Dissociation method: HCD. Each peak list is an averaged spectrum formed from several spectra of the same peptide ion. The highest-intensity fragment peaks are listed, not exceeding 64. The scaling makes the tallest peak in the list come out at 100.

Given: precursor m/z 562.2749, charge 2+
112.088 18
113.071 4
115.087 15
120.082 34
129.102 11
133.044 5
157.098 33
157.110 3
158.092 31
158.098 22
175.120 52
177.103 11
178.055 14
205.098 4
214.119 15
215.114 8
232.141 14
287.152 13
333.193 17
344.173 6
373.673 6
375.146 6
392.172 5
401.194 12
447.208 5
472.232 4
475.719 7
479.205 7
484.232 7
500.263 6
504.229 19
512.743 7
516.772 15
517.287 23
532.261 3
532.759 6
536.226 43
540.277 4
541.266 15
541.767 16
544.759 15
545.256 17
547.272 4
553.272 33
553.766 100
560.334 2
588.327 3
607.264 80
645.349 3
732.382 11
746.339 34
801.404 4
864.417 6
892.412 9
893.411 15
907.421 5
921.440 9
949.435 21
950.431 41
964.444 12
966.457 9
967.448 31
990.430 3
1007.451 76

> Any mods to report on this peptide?
Yes, it is modified: carbamidomethylation on C9.

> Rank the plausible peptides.
VGGFRAGSC[+57.0215]GR (0.99)

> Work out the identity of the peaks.
- 112.088: imm(R-NH3)
- 120.082: imm(F)
- 129.102: a2
- 133.044: imm(C(cam))
- 157.098: b2
- 157.110: y1-H2O
- 158.092: y1-NH3
- 175.120: y1
- 177.103: int. GF-CO
- 205.098: int. GF
- 214.119: b3
- 215.114: y2-NH3
- 232.141: y2
- 373.673: y7-NH3 2+
- 375.146: y3-NH3
- 392.172: y3
- 447.208: y8-NH3 2+
- 475.719: y9-NH3 2+
- 479.205: y4
- 484.232: y9 2+
- 500.263: b5-NH3
- 504.229: y10-NH3 2+
- 512.743: y10 2+
- 517.287: b5
- 536.226: y5
- 553.272: precursor-H2O 2+
- 553.766: precursor-NH3 2+
- 560.334: a6
- 588.327: b6
- 607.264: y6
- 645.349: b7
- 732.382: b8
- 746.339: y7-NH3
- 864.417: a9
- 892.412: b9
- 893.411: y8-NH3
- 921.440: a10
- 949.435: b10
- 950.431: y9-NH3
- 967.448: y9
- 1007.451: y10-NH3

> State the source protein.
Keratin, type II cuticular Hb5 (KRT85, P78386), residues 68 to 78.

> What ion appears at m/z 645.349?
You are looking at b7 at m/z 645.349, which corresponds to the first 7 residues (VGGFRAG), charge 1+.

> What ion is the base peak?
The m/z 553.766 peak is precursor-NH3 2+, meaning the whole peptide after loss of ammonia.

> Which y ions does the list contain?
y1, y2, y3, y4, y5, y6, y9 and y10.